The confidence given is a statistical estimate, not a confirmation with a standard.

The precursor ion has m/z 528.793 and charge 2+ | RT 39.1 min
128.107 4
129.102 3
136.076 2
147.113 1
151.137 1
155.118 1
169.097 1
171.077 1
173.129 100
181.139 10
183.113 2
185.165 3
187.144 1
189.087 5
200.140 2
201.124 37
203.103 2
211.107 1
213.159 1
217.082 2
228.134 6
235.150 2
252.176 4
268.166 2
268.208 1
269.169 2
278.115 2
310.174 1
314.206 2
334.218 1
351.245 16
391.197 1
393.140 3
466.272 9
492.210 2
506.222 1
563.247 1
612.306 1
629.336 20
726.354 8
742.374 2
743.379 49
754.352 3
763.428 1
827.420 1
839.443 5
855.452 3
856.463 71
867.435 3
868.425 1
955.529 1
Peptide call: TVINYDVAR[Label:13C(6)]
Confidence in the match: high
Share of listed intensity explained: 88%; Cleavages seen: 8 of 8; From protein: ATP-dependent RNA helicase DDX42 (DDX42, Q86XP3); Observed mass: 1055.571 Da; Residues whose order the peaks leave open: none
Annotation: imm(Y) = 136.076, a(2) = 173.129, y(1) = 181.139, b(2)-H2O = 183.113, internal-VI-CO = 185.165, internal-IN-CO = 200.140, b(2) = 201.124, internal-VI = 213.159, internal-IN = 228.134, y(2)-NH3 = 235.150, y(2) = 252.176, internal-NY = 278.115, b(3) = 314.206, y(3)-NH3 = 334.218, y(3) = 351.245, internal-INY = 391.197, internal-NYD = 393.140, y(4) = 466.272, internal-NYDV = 492.210, internal-INYD = 506.222, y(5)-NH3 = 612.306, y(5) = 629.336, y(6)-NH3 = 726.354, y(6) = 743.379, y(7)-NH3 = 839.443, y(7) = 856.463, y(8) = 955.529

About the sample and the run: Sample from Homo sapiens. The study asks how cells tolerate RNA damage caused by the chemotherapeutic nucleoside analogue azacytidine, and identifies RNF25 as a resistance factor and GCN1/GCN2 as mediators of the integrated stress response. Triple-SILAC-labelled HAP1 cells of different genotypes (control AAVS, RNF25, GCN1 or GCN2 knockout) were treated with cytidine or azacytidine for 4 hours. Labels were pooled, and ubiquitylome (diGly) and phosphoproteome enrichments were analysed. Conditions of this sample: strain: HAP1; material: cells; dose: 5 µM; time: 4 hours; extract: diGly (ubiquitin remnant) peptide enrichment. The protease here was trypsin. Mass spectrometer Q Exactive Plus, fragmentation HCD.